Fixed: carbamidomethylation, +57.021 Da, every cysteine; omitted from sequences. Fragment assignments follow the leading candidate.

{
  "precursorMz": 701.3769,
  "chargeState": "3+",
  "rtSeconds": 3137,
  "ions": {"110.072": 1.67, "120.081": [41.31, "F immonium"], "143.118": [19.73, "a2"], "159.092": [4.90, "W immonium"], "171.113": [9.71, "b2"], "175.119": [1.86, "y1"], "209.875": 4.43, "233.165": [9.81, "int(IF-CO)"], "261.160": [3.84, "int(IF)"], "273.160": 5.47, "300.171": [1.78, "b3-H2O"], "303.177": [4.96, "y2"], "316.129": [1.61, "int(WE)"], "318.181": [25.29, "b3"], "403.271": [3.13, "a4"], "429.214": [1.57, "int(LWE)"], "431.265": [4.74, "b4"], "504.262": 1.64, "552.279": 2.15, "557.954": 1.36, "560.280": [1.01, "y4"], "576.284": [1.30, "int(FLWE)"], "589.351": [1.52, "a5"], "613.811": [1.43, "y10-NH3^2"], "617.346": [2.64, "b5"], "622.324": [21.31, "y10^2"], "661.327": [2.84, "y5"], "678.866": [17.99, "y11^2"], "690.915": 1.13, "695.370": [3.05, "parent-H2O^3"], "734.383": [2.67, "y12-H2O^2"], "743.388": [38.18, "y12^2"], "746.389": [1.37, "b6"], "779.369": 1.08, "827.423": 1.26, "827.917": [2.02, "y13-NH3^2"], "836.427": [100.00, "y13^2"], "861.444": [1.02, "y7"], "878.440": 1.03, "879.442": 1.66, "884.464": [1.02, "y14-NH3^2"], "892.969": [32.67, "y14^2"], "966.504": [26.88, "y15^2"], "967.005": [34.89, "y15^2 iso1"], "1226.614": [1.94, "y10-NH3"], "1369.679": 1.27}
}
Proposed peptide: GIFLWEIPRESLTQEQR
Estimated confidence: 99%
PTMs: none | Share of listed intensity explained: 95% | Source protein: Zinc finger protein 189 (ZNF189, O75820) | Measured neutral mass: 2101.109 Da | Order not shown by the fragments: G1-I2, P8-E10, S11-L12, Q14-E15

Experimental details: Sample source (organism): Homo sapiens. Sample details: strain: U2OS; material: cells; method: Q Exactive HF; fraction: F5. The enzyme used for digestion was trypsin. How were the ions fragmented? By HCD.